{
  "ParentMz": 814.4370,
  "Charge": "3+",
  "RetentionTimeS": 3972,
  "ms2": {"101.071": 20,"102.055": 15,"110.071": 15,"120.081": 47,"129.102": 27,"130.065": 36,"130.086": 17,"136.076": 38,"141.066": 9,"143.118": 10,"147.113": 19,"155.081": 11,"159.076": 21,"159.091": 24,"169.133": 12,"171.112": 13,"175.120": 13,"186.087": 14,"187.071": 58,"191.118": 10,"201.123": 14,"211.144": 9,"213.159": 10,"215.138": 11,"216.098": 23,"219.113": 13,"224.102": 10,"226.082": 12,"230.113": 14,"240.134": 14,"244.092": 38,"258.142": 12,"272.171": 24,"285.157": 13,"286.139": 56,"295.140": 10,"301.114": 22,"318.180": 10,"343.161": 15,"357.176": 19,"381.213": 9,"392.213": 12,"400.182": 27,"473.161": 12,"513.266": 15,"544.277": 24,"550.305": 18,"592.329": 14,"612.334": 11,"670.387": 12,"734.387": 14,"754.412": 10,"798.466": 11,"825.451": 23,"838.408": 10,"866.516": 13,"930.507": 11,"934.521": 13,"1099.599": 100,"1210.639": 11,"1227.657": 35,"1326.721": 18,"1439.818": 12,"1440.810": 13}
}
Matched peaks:
| m/z | ion |
|---|---|
| 147.11 | y1 +K |
| 1099.60 | y10 |
| 550.31 | y10++ |
| 1227.66 | y11 +Q |
| 1326.72 | y12 +V |
| 1439.82 | y13 +L |
| 187.07 | b2 +GE |
| 286.14 | b3 +V |
| 357.18 | b4 +A |
| 129.10 | y1-H2O |
| 130.09 | y1-NH3 |
| 1210.64 | y11-NH3 |
| 825.45 | y15-NH3++ |
| 159.08 | a2 |
| 258.14 | a3 |
| 285.16 | internal GQV |
| 301.11 | internal DGQ |
| 318.18 | internal VAF |
| 400.18 | internal VDGQ |
| 101.07 | immonium Q |
| 102.06 | immonium E |
| 120.08 | immonium F |
| 1440.81 | y13 isotope |
Best hit: GEVAFVDGQVLVQPGFGQNVRPK (strong, 90%)
Modified residues: none; Calculated monoisotopic mass: 2440.2863 Da; Mass error: +1.2 ppm; Explained intensity: 50%; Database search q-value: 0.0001; Protein: Multifunctional protein r (r, P05990); Residues: 1805-1827; Protein's organism: Drosophila melanogaster; Precursor neutral mass: 2440.289 Da; Stretches of unproven order: G1-E2, F5-V10, P14-P22

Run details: Sample origin: Drosophila melanogaster. Digestion enzyme: trypsin. Instrument: Q Exactive (fragmentation by HCD).